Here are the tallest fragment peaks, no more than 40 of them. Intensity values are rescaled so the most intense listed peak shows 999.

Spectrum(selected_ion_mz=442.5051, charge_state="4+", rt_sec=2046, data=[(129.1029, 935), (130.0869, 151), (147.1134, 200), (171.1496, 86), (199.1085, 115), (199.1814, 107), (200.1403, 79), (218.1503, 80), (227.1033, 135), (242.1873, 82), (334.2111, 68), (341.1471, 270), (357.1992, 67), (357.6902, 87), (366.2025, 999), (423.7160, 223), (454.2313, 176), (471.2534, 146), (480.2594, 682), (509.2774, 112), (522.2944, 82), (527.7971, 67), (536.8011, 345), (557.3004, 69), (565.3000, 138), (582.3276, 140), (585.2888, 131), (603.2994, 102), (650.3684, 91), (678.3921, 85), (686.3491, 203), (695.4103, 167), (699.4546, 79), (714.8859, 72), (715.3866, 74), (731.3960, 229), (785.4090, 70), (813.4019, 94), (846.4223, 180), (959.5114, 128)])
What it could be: {"LKPENLILDHRGYAK": "99%"}
Calculated monoisotopic mass: 1765.9839 Da
Fragment annotation: 129.1029 -> y1-H2O, 130.0869 -> y1-NH3, 147.1134 -> y1, 199.1085 -> int(PE-CO), 200.1403 -> y2-H2O, 218.1503 -> y2, 227.1033 -> int(PE), 242.1873 -> b2, 341.1471 -> int(PEN), 357.6902 -> y6-NH3++, 366.2025 -> y6++, 423.7160 -> y7++, 454.2313 -> int(PENL), 471.2534 -> y8-H2O++, 480.2594 -> y8++, 509.2774 -> y13+++, 527.7971 -> y9-H2O++, 536.8011 -> y9++, 565.3000 -> b5-NH3, 582.3276 -> b5, 650.3684 -> y11++, 695.4103 -> b6, 714.8859 -> y12++, 715.3866 -> y12++ isotope, 731.3960 -> y6, 846.4223 -> y7, 959.5114 -> y8

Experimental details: Species: Homo sapiens. Fragmentation | HCD.